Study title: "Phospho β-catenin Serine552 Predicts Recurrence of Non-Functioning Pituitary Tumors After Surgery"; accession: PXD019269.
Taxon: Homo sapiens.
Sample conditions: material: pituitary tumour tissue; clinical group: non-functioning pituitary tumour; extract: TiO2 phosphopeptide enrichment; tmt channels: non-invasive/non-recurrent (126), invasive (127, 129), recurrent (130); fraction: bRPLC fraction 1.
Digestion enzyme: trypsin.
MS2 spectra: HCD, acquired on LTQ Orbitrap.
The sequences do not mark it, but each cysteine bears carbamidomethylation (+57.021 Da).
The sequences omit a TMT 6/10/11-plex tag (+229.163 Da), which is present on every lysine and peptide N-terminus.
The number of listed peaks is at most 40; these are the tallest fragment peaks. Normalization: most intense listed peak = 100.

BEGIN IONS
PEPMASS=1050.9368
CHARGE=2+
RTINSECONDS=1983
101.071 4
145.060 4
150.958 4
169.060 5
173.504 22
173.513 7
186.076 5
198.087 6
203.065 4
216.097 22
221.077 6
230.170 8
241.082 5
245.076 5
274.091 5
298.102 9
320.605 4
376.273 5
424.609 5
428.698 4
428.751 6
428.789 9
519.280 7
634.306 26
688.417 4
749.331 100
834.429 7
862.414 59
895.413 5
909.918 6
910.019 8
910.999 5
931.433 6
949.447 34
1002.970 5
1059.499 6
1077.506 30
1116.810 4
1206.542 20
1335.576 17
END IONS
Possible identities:
- GTMDDISQEEGSSQGEDS (99%)
Intensity explained: 72%
Cleavages seen: 9 of 17
Source protein: Structural maintenance of chromosomes protein 1A (SMC1A, Q14683)
Precursor neutral mass: 2099.859 Da
Cleavage: one end was not made by the enzyme
Assignments: b5 at 749.331; b6 at 862.414; b7 at 949.447; b8 at 1077.506; b4 at 634.306; int. SQ at 216.097; b9 at 1206.542; b10 at 1335.576; whole tag at 230.170; b3 at 519.280; y2 at 221.077; b8-18 at 1059.499; int. SQ-18 at 198.087; b7-18 at 931.433; int. ED at 245.076; y2-18 at 203.065; int. GS at 145.060; immonium Q at 101.071